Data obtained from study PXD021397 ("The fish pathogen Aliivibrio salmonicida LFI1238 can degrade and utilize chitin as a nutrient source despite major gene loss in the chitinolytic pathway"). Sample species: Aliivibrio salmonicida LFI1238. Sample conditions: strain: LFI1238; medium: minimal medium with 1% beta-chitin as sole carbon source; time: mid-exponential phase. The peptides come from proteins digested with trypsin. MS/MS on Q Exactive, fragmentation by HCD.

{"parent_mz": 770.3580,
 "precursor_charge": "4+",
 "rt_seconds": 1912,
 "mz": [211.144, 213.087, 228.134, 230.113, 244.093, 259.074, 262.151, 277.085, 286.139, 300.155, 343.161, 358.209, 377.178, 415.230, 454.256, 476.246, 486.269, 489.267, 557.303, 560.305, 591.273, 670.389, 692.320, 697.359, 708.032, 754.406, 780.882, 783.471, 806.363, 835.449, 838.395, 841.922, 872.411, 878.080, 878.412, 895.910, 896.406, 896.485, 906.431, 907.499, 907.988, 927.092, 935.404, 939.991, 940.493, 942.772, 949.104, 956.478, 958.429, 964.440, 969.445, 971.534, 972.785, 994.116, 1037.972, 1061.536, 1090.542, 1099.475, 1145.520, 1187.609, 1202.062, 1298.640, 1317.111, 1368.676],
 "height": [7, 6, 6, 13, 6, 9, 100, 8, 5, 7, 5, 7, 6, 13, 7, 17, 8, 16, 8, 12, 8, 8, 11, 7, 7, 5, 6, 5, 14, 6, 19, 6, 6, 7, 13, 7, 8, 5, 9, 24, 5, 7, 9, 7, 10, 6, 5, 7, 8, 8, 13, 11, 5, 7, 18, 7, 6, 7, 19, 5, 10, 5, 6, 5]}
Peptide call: VAEM[Oxidation]TQLSQHFDDRLNELENTDVDSR - 0.99
PTMs: oxidation on M4 | Formula: C126H200N38O50S | Theoretical neutral mass: 3077.3996 Da | Error: +1.1 ppm | Share of listed intensity explained: 53% | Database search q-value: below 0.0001 | Precursor neutral mass: 3077.403 Da | Order taken from the database: V1-E3, T5-Q6, S8-Q9, R14-L18, S25-R26
Assignments: y2 = 262.151, y3 = 377.178, y4 = 476.246, y5 = 591.273, y6 = 692.320, y7 = 806.363, y8 = 935.404, y13++ = 780.882, y14++ = 838.395, y15++ = 895.910, y16++ = 969.445, y17++ = 1037.972, y19++ = 1145.520, y20++ = 1202.062, y22+++ = 878.080, y23+++ = 927.092, b3 = 300.155, y4-NH3++ = 230.113, internal-LN = 228.134, internal-NE = 244.093, internal-EM[Oxidation]-H2O = 259.074, internal-EM[Oxidation] = 277.085, y22+++ iso1 = 878.412, y15++ iso1 = 896.406